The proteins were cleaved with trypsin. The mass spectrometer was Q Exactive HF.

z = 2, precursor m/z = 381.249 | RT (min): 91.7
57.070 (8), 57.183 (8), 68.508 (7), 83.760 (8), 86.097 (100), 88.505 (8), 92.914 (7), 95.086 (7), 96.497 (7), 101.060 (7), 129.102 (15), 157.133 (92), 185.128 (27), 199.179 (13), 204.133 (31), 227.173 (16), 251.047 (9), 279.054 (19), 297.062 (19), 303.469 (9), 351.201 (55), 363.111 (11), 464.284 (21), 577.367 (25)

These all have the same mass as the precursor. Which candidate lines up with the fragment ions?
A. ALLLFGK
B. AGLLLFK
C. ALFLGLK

A

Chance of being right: 0.99
Fragment ions: 86.097 L/I immonium; 157.133 a2; 351.201 y3; 204.133 y2; 185.128 b2; 577.367 y5; 464.284 y4; 227.173 int. LL; 129.102 y1-H2O; 199.179 int. LL-CO